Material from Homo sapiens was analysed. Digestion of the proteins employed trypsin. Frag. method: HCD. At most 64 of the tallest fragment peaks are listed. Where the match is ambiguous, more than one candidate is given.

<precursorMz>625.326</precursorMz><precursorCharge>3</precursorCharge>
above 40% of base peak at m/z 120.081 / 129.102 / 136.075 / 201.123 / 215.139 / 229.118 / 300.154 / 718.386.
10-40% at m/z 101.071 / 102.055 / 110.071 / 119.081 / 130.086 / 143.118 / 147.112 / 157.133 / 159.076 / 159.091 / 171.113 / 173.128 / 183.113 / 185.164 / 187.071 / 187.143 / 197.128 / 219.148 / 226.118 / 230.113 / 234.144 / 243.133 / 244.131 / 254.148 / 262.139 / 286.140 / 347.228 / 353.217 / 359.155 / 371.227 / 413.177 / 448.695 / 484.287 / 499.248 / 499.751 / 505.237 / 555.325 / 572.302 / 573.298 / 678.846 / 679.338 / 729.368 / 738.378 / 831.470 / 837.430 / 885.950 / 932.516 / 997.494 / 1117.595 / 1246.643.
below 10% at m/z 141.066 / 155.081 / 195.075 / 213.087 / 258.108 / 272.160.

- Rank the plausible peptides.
  LDAVTQEGQTLYAHLSK [almost certain]

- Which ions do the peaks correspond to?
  {"101.07": "imm(Q)", "102.06": "imm(E)", "110.07": "imm(H)", "129.10": "y1-H2O", "130.09": "y1-NH3", "136.08": "imm(Y)", "143.12": "internal AV-CO", "147.11": "y1", "159.08": "internal DA-CO", "171.11": "internal AV", "187.07": "internal DA", "187.14": "internal TL-CO", "197.13": "internal TL-H2O", "201.12": "a2", "215.14": "internal TL", "229.12": "b2", "230.11": "internal TQ", "234.14": "y2", "258.11": "internal QE", "272.16": "a3", "286.14": "internal DAV", "300.15": "b3", "347.23": "y3", "359.16": "internal TQE", "484.29": "y4", "555.33": "y5", "678.85": "y12-H2O^2", "679.34": "y12-NH3^2", "718.39": "y6", "729.37": "y13-H2O^2", "738.38": "y13^2", "831.47": "y7", "932.52": "y8", "1117.60": "y10", "1246.64": "y11"}

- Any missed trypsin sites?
  The peptide contains none.

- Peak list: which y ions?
  y1, y2, y3, y4, y5, y6, y7, y8, y10, y11 and y13.